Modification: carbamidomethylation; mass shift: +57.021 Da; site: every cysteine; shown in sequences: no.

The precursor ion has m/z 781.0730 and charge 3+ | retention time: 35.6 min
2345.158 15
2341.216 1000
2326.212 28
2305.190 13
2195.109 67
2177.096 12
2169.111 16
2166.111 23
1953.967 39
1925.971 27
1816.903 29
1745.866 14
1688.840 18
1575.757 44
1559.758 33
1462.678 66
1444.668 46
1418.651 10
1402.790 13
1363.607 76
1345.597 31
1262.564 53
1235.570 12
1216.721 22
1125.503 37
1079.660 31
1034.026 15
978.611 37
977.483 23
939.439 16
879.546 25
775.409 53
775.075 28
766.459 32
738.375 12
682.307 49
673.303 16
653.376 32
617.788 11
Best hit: QTVDHITLDFDQFKKHIQK (60%)
Precursor neutral mass: 2340.197 Da
Fragment ions:
1816.903  b15
1953.967  b16
977.483  b16++
1034.026  b17++
2195.109  b18
2177.096  b18-H2O
1925.971  a16
775.075  p-H2O+++
775.409  p-NH3+++
2341.216  p

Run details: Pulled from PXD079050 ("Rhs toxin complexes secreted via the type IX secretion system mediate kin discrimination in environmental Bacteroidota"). In terms of species, the sample is from Chryseobacterium nematophagum. Experimental condition: material: culture supernatant (secreted proteins); genotype: wild type; time: overnight culture; extract: TCA precipitation. The protease here was trypsin. Tandem mass spectra were obtained on timsTOF HT.